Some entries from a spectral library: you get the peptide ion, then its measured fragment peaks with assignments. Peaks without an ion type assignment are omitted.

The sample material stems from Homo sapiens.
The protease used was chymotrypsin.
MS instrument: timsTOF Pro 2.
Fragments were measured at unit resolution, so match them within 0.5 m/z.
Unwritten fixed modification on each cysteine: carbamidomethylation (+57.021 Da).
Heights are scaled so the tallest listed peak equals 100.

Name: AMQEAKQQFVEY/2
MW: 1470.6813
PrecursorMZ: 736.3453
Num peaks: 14
311.2 34 y(2)
460.2 47 b(4)
471.3 32 y(7)^2
531.3 35 b(5)
531.8 26 b(9)^2
581.3 30 b(10)^2
659.3 40 b(6)
787.4 100 b(7)
915.4 59 b(8)
1062.5 69 b(9)
1063.5 43 b(9) isotope
1141.5 26 y(9)
1161.5 78 b(10)
1162.6 62 b(10) isotope
Confidence: 0.99

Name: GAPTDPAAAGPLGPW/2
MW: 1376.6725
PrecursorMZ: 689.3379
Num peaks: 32
302.2 52 y(2)
359.2 41 y(3)
360.2 6 y(3) isotope
442.2 30 b(5)
472.3 6 y(4)
539.3 4 b(6)
569.3 21 y(5)
592.3 4 b(7)-H2O
610.3 15 b(7)
611.3 5 b(7) isotope
626.3 100 y(6)
627.4 37 y(6) isotope
663.3 4 b(8)-H2O
679.4 8 y(7)-H2O
681.3 55 b(8)
697.4 40 y(7)
698.4 24 y(7) isotope
734.4 7 b(9)-H2O
752.4 47 b(9)
753.4 20 b(9) isotope
768.4 16 y(8)
809.4 19 b(10)
839.4 5 y(9)
918.5 3 y(10)-H2O
936.5 39 y(10)
937.5 21 y(10) isotope
991.5 3 a(12)
1019.5 26 b(12)
1020.5 14 b(12) isotope
1051.5 9 y(11)
1076.5 39 b(13)
1077.5 13 b(13) isotope
Confidence: 0.99

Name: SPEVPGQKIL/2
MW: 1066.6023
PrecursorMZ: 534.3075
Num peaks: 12
296.2 5 b(3)-H2O
314.2 35 b(3)
385.2 15 a(4)
413.2 23 b(4)
558.4 3 y(5)
567.3 3 b(6)
655.4 100 y(6)
656.4 34 y(6) isotope
695.3 6 b(7)
754.5 7 y(7)
755.3 3 y(7) isotope
883.5 6 y(8)
Confidence: 0.99

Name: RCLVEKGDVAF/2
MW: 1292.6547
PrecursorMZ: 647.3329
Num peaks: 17
317.2 9 b(2)
430.3 42 b(3)
479.8 52 b(8)^2
501.3 9 a(4)
508.3 8 y(5)
512.3 8 b(4)-NH3
529.3 100 b(4)
564.8 88 b(10)^2
636.4 19 y(6)
638.3 22 parent-H2O^2
658.4 65 b(5)
659.4 11 b(5) isotope
769.4 8 b(6)-NH3
786.4 36 b(6)
843.5 10 b(7)
846.4 12 y(8)-H2O
940.5 9 b(8)-H2O
Confidence: 0.98

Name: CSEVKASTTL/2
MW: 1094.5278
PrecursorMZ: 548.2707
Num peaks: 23
220.1 20 a(2)
248.1 17 b(2)
359.1 20 b(3)-H2O
377.1 22 b(3)
448.2 20 a(4)
476.2 53 b(4)
539.3 83 parent-H2O^2
602.3 13 y(6)-H2O
620.4 38 y(6)
675.3 49 b(6)
719.4 64 y(7)
720.4 13 y(7) isotope
745.3 14 b(7)-NH3
762.4 35 b(7)
845.4 46 b(8)-H2O
848.5 100 y(8)
849.5 33 y(8) isotope
863.4 50 b(8)
864.4 23 b(8) isotope
935.5 54 y(9)
947.4 19 b(9)-NH3
964.4 29 b(9)
965.4 17 b(9) isotope
Confidence: 0.99